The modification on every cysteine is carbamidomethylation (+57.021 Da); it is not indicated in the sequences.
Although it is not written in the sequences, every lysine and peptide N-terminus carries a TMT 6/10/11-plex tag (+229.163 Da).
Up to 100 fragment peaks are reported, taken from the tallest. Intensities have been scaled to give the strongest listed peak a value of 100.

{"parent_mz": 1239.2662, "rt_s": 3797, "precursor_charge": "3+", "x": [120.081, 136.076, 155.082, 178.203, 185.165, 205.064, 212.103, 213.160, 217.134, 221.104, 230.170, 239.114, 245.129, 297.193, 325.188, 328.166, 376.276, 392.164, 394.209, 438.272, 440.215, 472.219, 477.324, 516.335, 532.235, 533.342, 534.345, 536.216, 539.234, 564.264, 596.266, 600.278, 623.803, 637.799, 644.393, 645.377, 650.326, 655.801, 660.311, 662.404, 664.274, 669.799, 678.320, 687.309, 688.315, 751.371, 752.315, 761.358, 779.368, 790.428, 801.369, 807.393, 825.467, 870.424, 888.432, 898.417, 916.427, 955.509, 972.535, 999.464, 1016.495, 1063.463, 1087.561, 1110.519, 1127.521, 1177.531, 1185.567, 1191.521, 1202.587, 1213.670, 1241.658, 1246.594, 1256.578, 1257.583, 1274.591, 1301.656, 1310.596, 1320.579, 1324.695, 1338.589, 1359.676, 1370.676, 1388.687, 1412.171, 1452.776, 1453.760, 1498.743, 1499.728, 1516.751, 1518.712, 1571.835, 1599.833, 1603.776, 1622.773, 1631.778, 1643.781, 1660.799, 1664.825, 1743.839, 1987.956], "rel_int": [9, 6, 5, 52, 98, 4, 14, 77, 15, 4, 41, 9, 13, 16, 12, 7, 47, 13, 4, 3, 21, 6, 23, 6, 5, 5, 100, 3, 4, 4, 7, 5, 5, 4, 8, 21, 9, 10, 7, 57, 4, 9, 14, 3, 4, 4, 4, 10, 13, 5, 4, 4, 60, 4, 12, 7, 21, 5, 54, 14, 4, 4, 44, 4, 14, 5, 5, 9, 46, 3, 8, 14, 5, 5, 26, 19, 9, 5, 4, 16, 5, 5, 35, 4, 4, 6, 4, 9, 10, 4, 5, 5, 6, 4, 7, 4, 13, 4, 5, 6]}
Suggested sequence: LPGGIDTHTHMQFPFM[+15.9949]GSQSVDDFYQGTK, 45%; LPGGIDTHTHM[+15.9949]QFPFMGSQSVDDFYQGTK, 40%; LP[+15.9949]GGIDTHTHMQFPFMGSQSVDDFYQGTK, 10%
The fragments leave the site open.
Protein: Dihydropyrimidinase (Dpys, Q9EQF5); Protein positions: 60-88
Assigned peaks for the first candidate:
376.276 → y1 +K
477.324 → y2 +T
534.345 → y3 +G
662.404 → y4 +Q
825.467 → y5 +Y
972.535 → y6 +F
1087.561 → y7 +D
1202.587 → y8 +D
1301.656 → y9 +V
1388.687 → y10 +S
1516.751 → y11 +Q
1603.776 → y12 +S
1660.799 → y13 +G
516.335 → y3-H2O
644.393 → y4-H2O
645.377 → y4-NH3
955.509 → y6-NH3
1185.567 → y8-NH3
1370.676 → y10-H2O
1498.743 → y11-H2O
1499.728 → y11-NH3
1643.781 → y13-NH3
1743.839 → y14-CH4SO
1987.956 → y16-CH4SO
155.082 → int. PG
205.064 → int. M[+15.9949]G
212.103 → int. PGG
217.134 → int. FP-CO
221.104 → int. TH-H2O
239.114 → int. TH
245.129 → int. FP
325.188 → int. PGGI
392.164 → int. PFM[+15.9949]
440.215 → int. PGGID
536.216 → int. PFM[+15.9949]GS
539.234 → int. FPFM[+15.9949]
664.274 → int. PFM[+15.9949]GSQ
120.081 → imm(F)
136.076 → imm(Y)
230.170 → intact tag

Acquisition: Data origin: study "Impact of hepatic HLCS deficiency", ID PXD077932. Sample from Mus musculus. Conditions of this sample: run type: fraction series; material: liver; genotype: Hlcs floxed; time: 24 h fasted; tmt mix: eGFP-injected control and iCre-injected Hlcs liver knockout; fraction: 3. Enzyme: trypsin. The spectra come from Orbitrap Fusion Lumos, and fragmentation was by HCD.